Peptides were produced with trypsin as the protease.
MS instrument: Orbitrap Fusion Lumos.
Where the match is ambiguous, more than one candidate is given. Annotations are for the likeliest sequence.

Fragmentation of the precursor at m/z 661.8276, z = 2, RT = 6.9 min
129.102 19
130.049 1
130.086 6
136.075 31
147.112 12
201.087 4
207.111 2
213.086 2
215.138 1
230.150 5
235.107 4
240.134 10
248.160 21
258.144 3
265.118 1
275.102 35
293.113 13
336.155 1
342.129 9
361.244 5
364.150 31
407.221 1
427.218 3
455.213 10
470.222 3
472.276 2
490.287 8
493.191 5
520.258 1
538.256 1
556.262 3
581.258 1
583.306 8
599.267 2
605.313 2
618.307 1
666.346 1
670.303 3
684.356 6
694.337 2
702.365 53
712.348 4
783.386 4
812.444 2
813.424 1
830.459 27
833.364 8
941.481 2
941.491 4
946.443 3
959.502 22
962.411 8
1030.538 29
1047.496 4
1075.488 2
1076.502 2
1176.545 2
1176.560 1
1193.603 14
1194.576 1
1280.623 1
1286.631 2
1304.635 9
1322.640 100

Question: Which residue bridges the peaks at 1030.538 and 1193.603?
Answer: With a residue mass of 163.063, tyrosine (Y) matches the gap of 163.065.

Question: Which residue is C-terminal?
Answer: Lysine [K].

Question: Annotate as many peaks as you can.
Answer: 129.102 (y1-H2O), 130.049 (b1), 130.086 (y1-NH3), 136.075 (imm. Y), 147.112 (y1), 201.087 (int(AE)), 207.111 (int(YA-CO)), 213.086 (int(PD)), 215.138 (int(IT)), 230.150 (y2-H2O), 235.107 (int(YA)), 240.134 (int(EK-H2O)), 248.160 (y2), 258.144 (int(EK)), 265.118 (a2), 275.102 (b2-H2O), 293.113 (b2), 336.155 (a3), 342.129 (int(PDE)), 361.244 (y3), 364.150 (b3), 407.221 (y7-NH3++), 455.213 (int(PDEI)), 470.222 (int(EKPD)), 472.276 (y4-H2O), 490.287 (y4), 493.191 (b4), 556.262 (int(PDEIT)), 605.313 (y5), 684.356 (y6-H2O), 702.365 (y6), 812.444 (y7-H2O), 830.459 (y7), 833.364 (b7), 941.491 (y8-H2O), 959.502 (y8), 962.411 (b8), 1030.538 (y9), 1047.496 (a9), 1075.488 (b9), 1176.545 (b10), 1193.603 (y10), 1322.640 (precursor)

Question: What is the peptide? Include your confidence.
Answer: [+42.0106]-SYAEKPDEITK
Assignment confidence: secure

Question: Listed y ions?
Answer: y1, y2, y3, y4, y5, y6, y7, y8, y9 and y10.

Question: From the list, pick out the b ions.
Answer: b1, b2, b3, b4, b7, b8, b9 and b10.